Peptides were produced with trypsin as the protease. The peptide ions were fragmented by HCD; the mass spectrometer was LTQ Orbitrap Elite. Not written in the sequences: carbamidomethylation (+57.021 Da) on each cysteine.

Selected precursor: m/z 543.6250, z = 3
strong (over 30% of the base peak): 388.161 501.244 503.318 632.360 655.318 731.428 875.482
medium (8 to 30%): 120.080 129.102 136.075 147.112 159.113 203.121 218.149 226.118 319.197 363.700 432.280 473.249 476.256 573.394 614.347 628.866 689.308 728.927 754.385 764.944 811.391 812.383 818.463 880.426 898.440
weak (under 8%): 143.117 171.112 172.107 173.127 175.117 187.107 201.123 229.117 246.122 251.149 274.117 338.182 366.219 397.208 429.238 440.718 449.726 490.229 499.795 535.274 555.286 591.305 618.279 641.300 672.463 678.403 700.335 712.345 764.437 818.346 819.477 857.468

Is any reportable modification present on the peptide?
No, there is none to report.

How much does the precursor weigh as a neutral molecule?
M = (m/z − 1.00728) × 3 = 1627.853 Da.

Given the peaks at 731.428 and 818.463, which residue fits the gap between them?
Gap: 87.035 | Match: serine (S) | Residue mass: 87.032

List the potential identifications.
YSHIPGVGSVEAITAK
Match confidence: 99%
Lower-ranked matches: none found

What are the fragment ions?
- 129.10: y(1)-H2O
- 136.08: immonium Y
- 147.11: y(1)
- 159.11: int. SV-CO
- 187.11: int. SV
- 201.12: y(2)-NH3
- 218.15: y(2)
- 229.12: int. VE
- 251.15: int. HI
- 319.20: y(3)
- 338.18: int. SHI
- 366.22: y(7)^2+
- 388.16: b(3)
- 429.24: y(9)-H2O^2+
- 432.28: y(4)
- 440.72: b(9)-H2O^2+
- 449.73: b(9)^2+
- 473.25: a(4)
- 501.24: b(4)
- 503.32: y(5)
- 614.35: y(6)-H2O
- 632.36: y(6)
- 655.32: b(6)
- 731.43: y(7)
- 754.39: b(7)
- 818.46: y(8)
- 857.47: y(9)-H2O
- 875.48: y(9)
- 880.43: b(9)-H2O
- 898.44: b(9)

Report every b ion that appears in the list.
b3, b4, b6, b7 and b9.

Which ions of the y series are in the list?
y1, y2, y3, y4, y5, y6, y7, y8 and y9.